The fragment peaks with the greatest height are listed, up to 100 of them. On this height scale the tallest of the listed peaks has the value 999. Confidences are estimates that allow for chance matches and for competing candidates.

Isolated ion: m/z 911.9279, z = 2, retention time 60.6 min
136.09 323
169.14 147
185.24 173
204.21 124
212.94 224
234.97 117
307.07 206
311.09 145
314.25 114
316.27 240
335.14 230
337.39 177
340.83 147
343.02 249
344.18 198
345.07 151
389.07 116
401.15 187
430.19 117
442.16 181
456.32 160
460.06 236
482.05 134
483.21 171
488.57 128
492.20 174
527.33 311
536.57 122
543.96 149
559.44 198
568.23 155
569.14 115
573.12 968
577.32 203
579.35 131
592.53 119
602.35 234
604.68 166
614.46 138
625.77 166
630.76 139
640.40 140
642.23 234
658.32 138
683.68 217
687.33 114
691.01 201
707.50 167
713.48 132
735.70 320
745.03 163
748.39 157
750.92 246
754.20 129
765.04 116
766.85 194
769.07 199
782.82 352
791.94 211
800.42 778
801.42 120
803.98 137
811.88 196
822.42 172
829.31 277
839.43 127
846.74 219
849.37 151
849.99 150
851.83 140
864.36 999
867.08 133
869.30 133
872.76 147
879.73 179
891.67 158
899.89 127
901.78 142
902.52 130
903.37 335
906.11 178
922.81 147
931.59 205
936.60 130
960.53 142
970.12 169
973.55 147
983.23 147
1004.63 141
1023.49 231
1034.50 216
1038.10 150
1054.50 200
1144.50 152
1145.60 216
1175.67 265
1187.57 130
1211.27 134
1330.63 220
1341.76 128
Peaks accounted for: y4 = 568.23, y7 +PAQ = 864.36, y9 +GI = 1034.50, y11++ +TD = 625.77, b2 +LV = 212.94, b4 +C(cam)S = 460.06, b5 +I = 573.12, b4-H2O = 442.16, a2 = 185.24
Proposed sequence: LVC(cam)SITDGIPAQDM(ox)MR, uncertain; alternatively LVC(cam)SITDGIPAQDMM(ox)R, uncertain
Protein: Succinate--CoA ligase [ADP-forming] subunit alpha (mtkB, A0A1S1P988) | Position in protein: 92-107 | Precursor neutral mass: 1821.841 Da

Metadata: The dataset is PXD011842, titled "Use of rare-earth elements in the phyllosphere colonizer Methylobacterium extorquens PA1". The sample was sourced from Methylorubrum extorquens PA1. Recorded for this sample: strain: PA1; material: bacterial cells; setting: in planta (Arabidopsis thaliana phyllosphere). Cleaved with trypsin. Note that the data were acquired on Orbitrap Fusion with HCD fragmentation. Fragments were measured at unit resolution, so match them within 0.5 m/z.